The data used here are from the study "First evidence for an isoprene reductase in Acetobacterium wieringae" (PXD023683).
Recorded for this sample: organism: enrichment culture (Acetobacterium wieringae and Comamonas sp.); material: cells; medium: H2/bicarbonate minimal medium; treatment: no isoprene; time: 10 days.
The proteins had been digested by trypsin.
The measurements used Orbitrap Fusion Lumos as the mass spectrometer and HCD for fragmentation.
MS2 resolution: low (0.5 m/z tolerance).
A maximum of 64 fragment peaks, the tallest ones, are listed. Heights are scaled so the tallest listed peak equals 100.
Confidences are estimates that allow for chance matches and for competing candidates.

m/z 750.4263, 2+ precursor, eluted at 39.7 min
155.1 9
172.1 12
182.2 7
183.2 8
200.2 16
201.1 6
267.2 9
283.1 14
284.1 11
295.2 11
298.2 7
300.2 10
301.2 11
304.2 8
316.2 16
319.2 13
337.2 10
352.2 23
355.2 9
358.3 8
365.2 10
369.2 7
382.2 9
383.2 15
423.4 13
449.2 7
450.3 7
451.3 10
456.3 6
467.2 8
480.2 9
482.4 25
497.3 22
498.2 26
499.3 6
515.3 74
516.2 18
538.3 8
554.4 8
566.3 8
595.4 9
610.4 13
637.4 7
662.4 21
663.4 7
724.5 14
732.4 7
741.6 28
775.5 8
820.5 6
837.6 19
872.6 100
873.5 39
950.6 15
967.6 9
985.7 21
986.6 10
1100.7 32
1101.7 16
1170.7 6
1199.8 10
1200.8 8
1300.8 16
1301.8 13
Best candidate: QATVDLPLFPVTAK (99%)
Modifications: none; Elemental formula: C70H114N16O20; Error: -1.0 ppm; Explained intensity: 62%; Cleavages seen: 8 of 13; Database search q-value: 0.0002; Observed mass: 1498.838 Da; Residues the ladder does not order: Q1-A2, F9-V11, T12-K14
What each peak is: 172.1 [a2], 182.2 [b2-H2O], 183.2 [b2-NH3], 200.2 [b2], 283.1 [b3-H2O], 301.2 [b3], 319.2 [y3], 382.2 [b4-H2O], 383.2 [b4-NH3], 497.3 [b5-H2O], 498.2 [b5-NH3], 499.3 [b5-NH3+i], 515.3 [y5 or b5], 610.4 [b6-H2O], 662.4 [y6], 663.4 [y6+i], 741.6 [precursor-H2O²⁺], 775.5 [y7], 820.5 [b8-H2O], 872.6 [y8], 873.5 [y8+i], 967.6 [b9-H2O], 985.7 [y9], 986.6 [y9+i], 1100.7 [y10], 1101.7 [y10+i], 1199.8 [y11], 1200.8 [y11+i], 1300.8 [y12], 1301.8 [y12+i]